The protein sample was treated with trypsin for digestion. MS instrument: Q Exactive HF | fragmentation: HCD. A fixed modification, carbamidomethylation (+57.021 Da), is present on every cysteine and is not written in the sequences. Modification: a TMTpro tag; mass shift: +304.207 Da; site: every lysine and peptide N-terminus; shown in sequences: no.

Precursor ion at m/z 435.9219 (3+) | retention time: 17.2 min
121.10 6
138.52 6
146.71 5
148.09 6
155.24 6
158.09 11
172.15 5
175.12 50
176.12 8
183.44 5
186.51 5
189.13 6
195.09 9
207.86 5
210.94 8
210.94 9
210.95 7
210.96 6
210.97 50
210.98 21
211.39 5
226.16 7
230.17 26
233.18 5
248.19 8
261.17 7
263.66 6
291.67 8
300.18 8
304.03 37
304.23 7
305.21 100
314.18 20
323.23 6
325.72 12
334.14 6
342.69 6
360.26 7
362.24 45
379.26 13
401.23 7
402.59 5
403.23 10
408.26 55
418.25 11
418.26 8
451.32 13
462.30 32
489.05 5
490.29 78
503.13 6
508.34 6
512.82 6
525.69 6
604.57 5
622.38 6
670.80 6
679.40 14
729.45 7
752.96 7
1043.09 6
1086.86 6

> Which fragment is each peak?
[(451.32, "y1 +K"), (226.16, "y1++"), (508.34, "y2 +G"), (622.38, "y4 +GG"), (679.40, "y5 +G"), (362.24, "b1 +G"), (490.29, "b2 +Q"), (314.18, "b3++ +H"), (342.69, "b4++ +G"), (462.30, "a2"), (305.21, "intact tag")]

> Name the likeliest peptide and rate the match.
1) GQHGGGGK: very strong

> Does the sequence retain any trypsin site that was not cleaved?
Count: 0.